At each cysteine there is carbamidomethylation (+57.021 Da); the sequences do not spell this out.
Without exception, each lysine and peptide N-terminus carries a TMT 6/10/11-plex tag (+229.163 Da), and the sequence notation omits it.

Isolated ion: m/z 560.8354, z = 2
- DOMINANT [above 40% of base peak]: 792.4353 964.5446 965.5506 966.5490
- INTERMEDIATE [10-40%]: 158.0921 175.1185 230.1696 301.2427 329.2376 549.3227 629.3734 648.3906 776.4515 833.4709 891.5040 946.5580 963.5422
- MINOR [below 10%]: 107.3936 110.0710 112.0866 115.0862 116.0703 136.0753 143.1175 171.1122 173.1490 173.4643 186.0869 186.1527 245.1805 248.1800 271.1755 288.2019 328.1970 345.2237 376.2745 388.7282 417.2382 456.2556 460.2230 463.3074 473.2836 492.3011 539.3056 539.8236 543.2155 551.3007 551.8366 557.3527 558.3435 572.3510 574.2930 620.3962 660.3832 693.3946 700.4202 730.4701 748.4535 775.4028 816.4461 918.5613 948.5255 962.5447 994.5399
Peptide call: VYGVQGLR
Confidence in the match: confident, 99%
Other possibilities: none close
Modifications: only the fixed ones
Molecular formula: C48[13C]4H86N13[15N]O13
Calculated mass: 1119.6603 Da
Error: -3.6 ppm
Explained intensity: 52%
Bond coverage: 7 of 7
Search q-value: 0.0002
Species: Chaetomium thermophilum
Neutral mass: 1119.656 Da
Order not fixed by the main ion series: none
Ions assigned: 112.0866 [imm R-NH3], 136.0753 [imm Y], 143.1175 [internal-GL-CO], 158.0921 [y1-NH3], 171.1122 [internal-GL], 175.1185 [y1], 186.0869 [internal-QG], 230.1696 [whole tag], 271.1755 [y2-NH3], 288.2019 [y2], 301.2427 [a1], 328.1970 [y3-NH3], 329.2376 [b1], 345.2237 [y3], 456.2556 [y4-NH3], 473.2836 [y4], 492.3011 [b2], 549.3227 [b3], 551.8366 [precursor-H2O^2+], 572.3510 [y5], 620.3962 [a4], 629.3734 [y6], 648.3906 [b4], 748.4535 [a5], 775.4028 [y7-NH3], 776.4515 [b5], 792.4353 [y7], 816.4461 [b6-NH3], 833.4709 [b6], 918.5613 [a7], 946.5580 [b7]

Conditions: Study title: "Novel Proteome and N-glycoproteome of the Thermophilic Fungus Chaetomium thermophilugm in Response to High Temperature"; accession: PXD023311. The sample was taken from Thermochaetoides thermophila. Recorded for this sample: strain: CGMCC 3.17990; material: mycelium; medium: CCM medium; time: 3 days growth; temperature: 30, 50 and 55 °C mixed in one TMT set; fraction: 9. Enzyme used for proteolysis: trypsin. Note that the data were acquired on Q Exactive Plus with HCD fragmentation.